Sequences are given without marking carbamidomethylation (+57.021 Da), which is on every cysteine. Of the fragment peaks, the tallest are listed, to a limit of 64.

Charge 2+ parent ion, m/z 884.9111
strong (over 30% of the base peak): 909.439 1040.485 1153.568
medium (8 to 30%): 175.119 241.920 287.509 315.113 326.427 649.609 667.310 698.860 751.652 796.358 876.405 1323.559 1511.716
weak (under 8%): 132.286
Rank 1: CPGSDVIMIESANYGR, probability 0.99
Mass error: +8.8 ppm; Backbone bonds with an ion: 8 of 15; Protein: Adhesion G protein-coupled receptor L2 (Adgrl2, Q8JZZ7); Organism: Mus musculus; Observed mass: 1767.808 Da
Annotated peaks: 175.12 y1+ +R; 667.31 y6+; 796.36 y7+ +E; 909.44 y8+ +I; 1040.49 y9+ +M; 1153.57 y10+ +I; 1511.72 y14+; 315.11 b3+ +CPG

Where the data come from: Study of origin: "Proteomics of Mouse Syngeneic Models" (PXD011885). Organism: Mus musculus. Lysis in 100 mM sodium carbonate; 20,000 g pellet as membrane fraction solubilised in RIPA; FASP digestion with trypsin/LysC; nano-LC C18 EASY-Spray column on Q Exactive, label-free (LFQ). Conditions of this sample: strain: RENCA; tumor type: renal cancer; extract: membrane-enriched fraction. Enzymatic digestion was performed using trypsin. The peptide ions were fragmented by HCD; the mass spectrometer was Q Exactive.